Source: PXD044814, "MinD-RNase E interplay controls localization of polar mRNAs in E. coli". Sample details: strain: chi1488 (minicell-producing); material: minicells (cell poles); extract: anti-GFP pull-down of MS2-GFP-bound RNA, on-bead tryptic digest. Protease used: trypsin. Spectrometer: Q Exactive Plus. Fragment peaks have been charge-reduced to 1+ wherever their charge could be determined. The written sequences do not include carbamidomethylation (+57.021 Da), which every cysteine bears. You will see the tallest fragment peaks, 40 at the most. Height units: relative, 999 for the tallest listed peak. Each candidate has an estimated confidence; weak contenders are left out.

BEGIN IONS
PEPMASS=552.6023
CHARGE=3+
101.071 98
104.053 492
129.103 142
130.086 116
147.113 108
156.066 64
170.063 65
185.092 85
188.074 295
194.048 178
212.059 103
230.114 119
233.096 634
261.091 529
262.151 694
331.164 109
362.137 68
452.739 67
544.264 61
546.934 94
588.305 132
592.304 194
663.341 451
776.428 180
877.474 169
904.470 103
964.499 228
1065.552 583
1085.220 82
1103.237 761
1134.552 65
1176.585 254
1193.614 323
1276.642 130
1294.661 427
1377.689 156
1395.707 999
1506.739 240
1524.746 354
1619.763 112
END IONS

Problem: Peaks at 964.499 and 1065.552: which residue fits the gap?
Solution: The match is threonine (T): gap 101.053, residue mass 101.048.

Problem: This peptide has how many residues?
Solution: 15 amino acid residues.

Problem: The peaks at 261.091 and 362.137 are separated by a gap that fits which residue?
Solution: The gap comes to 101.046. The residue that fits is threonine (T), residue mass 101.048.

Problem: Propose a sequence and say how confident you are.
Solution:
* METTQTSTIASKDSR - firm, 99%

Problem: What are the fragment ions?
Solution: 1395.707: y13 | 262.151: y2 | 233.096: a2 | 1065.552: y10 | 261.091: b2 | 104.053: imm M | 663.341: y6 | 1294.661: y12 | 1524.746: y14 | 1193.614: y11 | 1176.585: y11-NH3 | 1506.739: y14-H2O | 964.499: y9 | 592.304: y5 | 776.428: y7 | 877.474: y8 | 1377.689: y13-H2O | 588.305: y11-H2O++ | 1276.642: y12-H2O | 230.114: internal-TQ | 101.071: imm Q | 362.137: b3

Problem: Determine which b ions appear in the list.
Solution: b2 and b3.

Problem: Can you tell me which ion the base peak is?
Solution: The identity of the m/z 1395.707 peak is y13: the last 13 residues (TTQTSTIASKDSR), charge 1+.